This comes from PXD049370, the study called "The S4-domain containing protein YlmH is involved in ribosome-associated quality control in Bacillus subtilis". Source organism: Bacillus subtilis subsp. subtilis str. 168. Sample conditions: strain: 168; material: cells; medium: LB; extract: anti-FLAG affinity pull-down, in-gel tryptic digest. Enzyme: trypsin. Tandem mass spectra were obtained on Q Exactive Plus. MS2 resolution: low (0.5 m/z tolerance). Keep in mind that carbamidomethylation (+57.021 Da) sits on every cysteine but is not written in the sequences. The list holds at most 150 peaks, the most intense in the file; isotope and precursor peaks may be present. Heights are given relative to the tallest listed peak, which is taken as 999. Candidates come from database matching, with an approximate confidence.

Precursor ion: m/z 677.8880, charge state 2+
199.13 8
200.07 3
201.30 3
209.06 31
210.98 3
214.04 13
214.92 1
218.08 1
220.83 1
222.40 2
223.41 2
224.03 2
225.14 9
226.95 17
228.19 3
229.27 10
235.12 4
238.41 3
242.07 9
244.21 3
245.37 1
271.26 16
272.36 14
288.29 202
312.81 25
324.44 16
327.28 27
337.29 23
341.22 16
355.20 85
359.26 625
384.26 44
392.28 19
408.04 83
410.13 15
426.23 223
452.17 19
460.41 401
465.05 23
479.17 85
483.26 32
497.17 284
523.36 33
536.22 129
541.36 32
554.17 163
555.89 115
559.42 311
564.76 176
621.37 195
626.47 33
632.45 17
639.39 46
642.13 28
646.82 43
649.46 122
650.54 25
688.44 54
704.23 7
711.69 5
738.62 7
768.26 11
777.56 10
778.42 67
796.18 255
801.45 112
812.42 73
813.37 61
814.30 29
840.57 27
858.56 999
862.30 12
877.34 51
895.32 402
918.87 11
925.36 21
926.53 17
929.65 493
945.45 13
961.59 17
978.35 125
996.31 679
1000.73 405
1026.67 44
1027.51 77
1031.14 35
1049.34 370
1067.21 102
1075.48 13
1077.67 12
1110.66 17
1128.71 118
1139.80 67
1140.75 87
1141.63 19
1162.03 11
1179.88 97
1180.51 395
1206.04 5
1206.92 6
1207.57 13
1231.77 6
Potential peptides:
- [Acetyl]-ALQAAGLEVTAIR [fairly high, 85%]
Molecular formula: C59H103N17O19 | Calculated mass: 1353.7616 Da | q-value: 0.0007 | Protein: Small ribosomal subunit protein uS11 (rpsK, P04969) | Neutral mass: 1353.761 Da
Fragment ions: [(288.29, "y2 +IR"), (359.26, "y3 +A"), (460.41, "y4 +T"), (559.42, "y5 +V"), (688.44, "y6 +E"), (801.45, "y7 +L"), (858.56, "y8 +G"), (929.65, "y9 +A"), (1000.73, "y10 +A"), (1128.71, "y11 +Q"), (564.76, "y11^2+"), (621.37, "y12^2+ +L"), (355.20, "b3 +[Acetyl]-ALQ"), (426.23, "b4 +A"), (497.17, "b5 +A"), (554.17, "b6 +G"), (796.18, "b8 +LE"), (895.32, "b9 +V"), (996.31, "b10 +T"), (1180.51, "b12 +AI"), (541.36, "y5-H2O"), (840.57, "y8-H2O"), (555.89, "y11-H2O^2+"), (209.06, "b2-H2O"), (337.29, "b3-H2O"), (408.04, "b4-H2O"), (479.17, "b5-H2O"), (536.22, "b6-H2O"), (649.46, "b7-H2O"), (778.42, "b8-H2O"), (877.34, "b9-H2O"), (978.35, "b10-H2O"), (327.28, "a3"), (639.39, "a7"), (650.54, "b7-H2O iso1")]